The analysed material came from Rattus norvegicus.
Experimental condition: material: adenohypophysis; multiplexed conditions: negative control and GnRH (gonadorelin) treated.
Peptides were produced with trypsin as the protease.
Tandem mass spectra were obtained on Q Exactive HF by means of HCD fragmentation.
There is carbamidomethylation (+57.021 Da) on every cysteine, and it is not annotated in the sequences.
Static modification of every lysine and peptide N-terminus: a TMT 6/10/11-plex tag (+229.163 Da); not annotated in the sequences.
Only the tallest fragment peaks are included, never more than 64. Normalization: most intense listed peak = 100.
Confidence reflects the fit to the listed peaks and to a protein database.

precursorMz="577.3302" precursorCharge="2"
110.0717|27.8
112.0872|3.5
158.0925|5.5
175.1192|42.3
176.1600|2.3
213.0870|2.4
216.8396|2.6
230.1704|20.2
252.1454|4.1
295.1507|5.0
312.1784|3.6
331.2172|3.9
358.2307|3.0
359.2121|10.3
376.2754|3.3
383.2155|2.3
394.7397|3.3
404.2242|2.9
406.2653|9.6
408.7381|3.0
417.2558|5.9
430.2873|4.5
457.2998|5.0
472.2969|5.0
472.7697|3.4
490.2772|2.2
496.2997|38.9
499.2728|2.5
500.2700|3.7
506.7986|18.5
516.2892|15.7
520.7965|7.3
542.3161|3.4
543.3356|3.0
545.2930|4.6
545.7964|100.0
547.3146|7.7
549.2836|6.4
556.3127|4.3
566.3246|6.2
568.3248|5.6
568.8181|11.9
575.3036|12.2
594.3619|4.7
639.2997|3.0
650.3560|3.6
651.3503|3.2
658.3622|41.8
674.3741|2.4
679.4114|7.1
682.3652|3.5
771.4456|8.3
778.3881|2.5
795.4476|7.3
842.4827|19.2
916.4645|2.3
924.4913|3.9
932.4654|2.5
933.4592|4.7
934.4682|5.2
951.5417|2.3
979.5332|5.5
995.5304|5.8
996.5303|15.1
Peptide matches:
1) ELADIAHR | very strong
Elemental formula: C47[13C]4H85N14[15N]O15
Precursor neutral mass: 1152.646 Da
Residues the ladder does not order: none
What each peak is:
110.0717,imm(H)
112.0872,imm(R-NH3)
158.0925,y1-NH3
175.1192,y1
230.1704,tag ion
295.1507,y2-NH3
312.1784,y2
331.2172,a1
359.2121,b1
383.2155,y3
472.2969,b2
490.2772,b7++
496.2997,y4
543.3356,b3
568.3248,prec-H2O++
568.8181,prec-NH3++
658.3622,b4
682.3652,y6
771.4456,b5
795.4476,y7
842.4827,b6
951.5417,a7
979.5332,b7